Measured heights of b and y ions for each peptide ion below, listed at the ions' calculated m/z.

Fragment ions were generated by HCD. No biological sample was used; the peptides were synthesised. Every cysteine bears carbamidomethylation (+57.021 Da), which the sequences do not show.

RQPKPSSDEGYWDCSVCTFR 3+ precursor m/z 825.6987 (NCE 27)
175.119 117 y1
285.167 169 b2
448.733 355 b8^2
510.315 183 b4
513.254 330 b9^2
541.765 185 b10^2
583.266 347 y4
623.297 763 b11^2
716.336 508 b12^2
769.366 619 y6
773.850 436 b13^2
853.865 137 b14^2
929.397 643 y7
946.915 129 b16^2
983.391 176 y16^2
1044.424 999 y8
1230.503 878 y9
1245.586 163 b11

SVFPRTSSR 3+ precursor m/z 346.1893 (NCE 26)
175.119 33 y1
187.108 56 b2
262.151 3 y2
303.670 8 y5^2
349.183 3 y3
352.196 205 y6^2
425.730 999 y7^2
450.231 14 y4
475.264 87 y8^2

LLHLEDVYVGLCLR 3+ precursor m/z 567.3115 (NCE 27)
175.119 26 y1
224.620 9 y3^2
281.163 22 y4^2
288.203 18 y2
309.673 23 y5^2
359.207 98 y6^2
361.198 12 b6^2
364.234 25 b3
410.732 17 b7^2
440.739 14 y7^2
448.234 154 y3
477.318 14 b4
492.263 39 b8^2
541.798 11 b9^2
561.318 135 y4
570.308 6 b10^2
606.361 19 b5
618.339 999 y5
717.408 311 y6
721.388 121 b6
820.456 446 b7
880.471 58 y7
983.520 423 b8
1082.588 18 b9
1139.609 33 b10

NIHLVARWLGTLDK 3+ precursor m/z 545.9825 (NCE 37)
147.113 892 y1
228.134 119 b2
262.140 804 y2
365.193 486 b3
375.224 181 y3
402.746 43 b7^2
476.271 60 y4
478.277 174 b4
495.785 121 b8^2
530.301 186 y9^2
533.293 297 y5
579.835 502 y10^2
580.838 140 b10^2
631.362 112 b11^2
636.377 999 y11^2
646.377 65 y6
704.907 518 y12^2
745.417 46 b13^2
832.456 54 y7
990.563 47 b8
1059.595 112 y9
1158.663 390 y10
1271.747 165 y11

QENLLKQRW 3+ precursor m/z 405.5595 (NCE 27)
205.097 999 y1
309.180 391 y4^2
361.198 258 y2
365.722 546 y5^2
422.264 257 y6^2
427.740 116 b7^2
479.285 549 y7^2
489.257 917 y3
505.791 301 b8^2
543.806 331 y8^2
617.352 765 y4
730.436 384 y5

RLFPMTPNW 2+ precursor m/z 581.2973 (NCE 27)
205.097 277 y1
257.660 13 b4^2
270.192 24 b2
319.140 86 y2
373.705 24 b6^2
416.193 642 y3
417.261 269 b3
422.231 5 b7^2
514.314 9 b4
517.241 70 y4
645.354 161 b5
745.334 105 y6
746.402 999 b6
892.402 16 y7
957.497 399 b8

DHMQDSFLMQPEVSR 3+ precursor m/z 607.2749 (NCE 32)
175.119 68 y1
253.093 49 b2
262.151 43 y2
294.161 144 y5^2
361.219 102 y3
384.134 21 b3
490.262 60 y4
512.192 38 b4
587.315 999 y5
627.219 72 b5
714.251 118 b6
715.373 179 y6
846.414 183 y7
861.320 265 b7
974.404 277 b8
1105.444 54 b9

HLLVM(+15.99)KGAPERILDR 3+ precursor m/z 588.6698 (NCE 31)
175.119 395 y1
251.150 667 b2
336.711 49 y5^2
364.234 114 b3
449.759 23 y7^2
463.303 56 b4
513.788 92 y9^2
516.314 29 y4
577.836 54 y10^2
610.338 29 b5
651.353 116 y11^2
700.888 226 y12^2
757.430 999 y13^2
795.445 152 b14^2
795.455 152 b7
813.972 329 y14^2